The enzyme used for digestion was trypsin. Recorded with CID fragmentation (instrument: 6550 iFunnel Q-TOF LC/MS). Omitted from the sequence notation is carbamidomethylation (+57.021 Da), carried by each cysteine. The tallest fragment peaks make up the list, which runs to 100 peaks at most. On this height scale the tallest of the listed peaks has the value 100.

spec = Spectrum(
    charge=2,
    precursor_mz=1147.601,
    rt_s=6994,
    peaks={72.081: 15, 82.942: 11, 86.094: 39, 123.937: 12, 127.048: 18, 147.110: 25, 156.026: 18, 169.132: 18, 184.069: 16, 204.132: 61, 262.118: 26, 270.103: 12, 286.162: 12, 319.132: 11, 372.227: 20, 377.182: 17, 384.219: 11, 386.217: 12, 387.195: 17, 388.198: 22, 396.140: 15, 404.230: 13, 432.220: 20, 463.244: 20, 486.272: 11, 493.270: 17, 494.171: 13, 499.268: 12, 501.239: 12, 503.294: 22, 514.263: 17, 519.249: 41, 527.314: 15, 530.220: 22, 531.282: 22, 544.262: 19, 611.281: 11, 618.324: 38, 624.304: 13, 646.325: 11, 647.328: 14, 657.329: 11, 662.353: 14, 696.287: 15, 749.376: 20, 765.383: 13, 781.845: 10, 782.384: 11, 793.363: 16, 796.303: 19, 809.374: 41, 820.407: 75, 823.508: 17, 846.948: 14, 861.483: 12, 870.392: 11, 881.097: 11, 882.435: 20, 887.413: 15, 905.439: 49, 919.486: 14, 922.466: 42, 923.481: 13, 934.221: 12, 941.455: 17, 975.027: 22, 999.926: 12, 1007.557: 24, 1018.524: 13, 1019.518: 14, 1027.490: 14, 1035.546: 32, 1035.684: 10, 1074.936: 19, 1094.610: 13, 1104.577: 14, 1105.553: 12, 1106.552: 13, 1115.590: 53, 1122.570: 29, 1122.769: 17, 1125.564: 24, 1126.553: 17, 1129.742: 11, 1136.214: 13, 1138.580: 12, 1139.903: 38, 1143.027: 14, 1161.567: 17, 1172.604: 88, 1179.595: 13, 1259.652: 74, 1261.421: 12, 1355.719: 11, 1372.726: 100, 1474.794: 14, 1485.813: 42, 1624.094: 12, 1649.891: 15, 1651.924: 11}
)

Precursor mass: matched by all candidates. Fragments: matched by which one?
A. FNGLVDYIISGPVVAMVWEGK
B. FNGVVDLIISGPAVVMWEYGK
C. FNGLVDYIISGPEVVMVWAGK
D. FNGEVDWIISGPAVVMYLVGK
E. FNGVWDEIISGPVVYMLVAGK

Option A.

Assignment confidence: very high, 99%
Labelled peaks:
204.132 y2
519.249 y4
618.324 y5
749.376 y6
820.407 y7
919.486 y8
1018.524 y9
1115.590 y10
1172.604 y11
1259.652 y12
1372.726 y13
1485.813 y14
262.118 b2
432.220 b4
531.282 b5
646.325 b6
809.374 b7
922.466 b8
1035.546 b9
1122.570 b10
1179.595 b11
1474.794 b14
501.239 y4-H2O
1355.719 y13-NH3
923.481 y17-NH3++
514.263 b5-NH3
905.439 b8-NH3
1104.577 b10-H2O
1105.553 b10-NH3
404.230 a4
503.294 a5
1007.557 a9
1138.580 precursor-H2O++
72.081 V immonium
86.094 L/I immonium
1106.552 b10-NH3 M+1